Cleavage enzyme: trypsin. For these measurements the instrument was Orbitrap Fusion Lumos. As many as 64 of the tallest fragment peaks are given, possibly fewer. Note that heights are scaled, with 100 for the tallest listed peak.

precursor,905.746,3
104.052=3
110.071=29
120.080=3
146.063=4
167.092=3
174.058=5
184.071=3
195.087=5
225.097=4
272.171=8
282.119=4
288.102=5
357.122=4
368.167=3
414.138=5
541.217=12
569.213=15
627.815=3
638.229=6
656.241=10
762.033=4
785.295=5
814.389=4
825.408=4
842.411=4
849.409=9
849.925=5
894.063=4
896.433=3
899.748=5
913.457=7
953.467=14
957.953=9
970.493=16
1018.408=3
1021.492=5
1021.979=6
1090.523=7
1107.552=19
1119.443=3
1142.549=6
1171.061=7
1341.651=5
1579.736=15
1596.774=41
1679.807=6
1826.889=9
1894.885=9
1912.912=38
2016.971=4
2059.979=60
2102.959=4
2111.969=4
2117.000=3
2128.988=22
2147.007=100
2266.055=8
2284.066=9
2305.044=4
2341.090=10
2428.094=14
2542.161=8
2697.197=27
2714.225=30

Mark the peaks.
272.171 (y_2), 970.493 (y_10), 1107.552 (y_11), 627.815 (y_12^2), 1341.651 (y_13), 1596.774 (y_16), 849.409 (y_17^2), 1912.912 (y_19), 2059.979 (y_20), 2147.007 (y_21), 2284.066 (y_22), 1142.549 (y_22^2), 2341.090 (y_23), 2542.161 (y_25), 174.058 (b_1), 288.102 (b_2), 569.213 (b_5), 656.241 (b_6), 1018.408 (b_9), 1119.443 (b_10), 825.408 (y_8-17), 953.467 (y_10-17), 1090.523 (y_11-17), 1579.736 (y_16-17), 1679.807 (y_17-18), 1894.885 (y_19-18), 1021.492 (y_20-18^2), 1021.979 (y_20-17^2), 2128.988 (y_21-18), 2266.055 (y_22-18), 357.122 (b_3-18), 414.138 (b_4-18), 638.229 (b_6-18), 785.295 (b_7-18), 146.063 (a_1), 541.217 (a_5), 899.748 (parent-18^3), 167.092 (int GH-28), 195.087 (int GH), 225.097 (int HS), 282.119 (int SGH), 104.052 (Imm-M), 110.071 (Imm-H), 120.080 (Imm-F)

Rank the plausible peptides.
  [Acetyl]-MNSGHSFSQTPSASFHGAGGGWGRPR, probability 99%

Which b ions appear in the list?
b1, b2, b5, b6, b9 and b10.

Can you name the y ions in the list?
y2, y10, y11, y12, y13, y16, y17, y19, y20, y21, y22, y23 and y25.

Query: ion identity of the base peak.
m/z 2147.007 is assigned as y_21, that is, the last 21 residues (SFSQTPSASFHGAGGGWGRPR), charge 1+.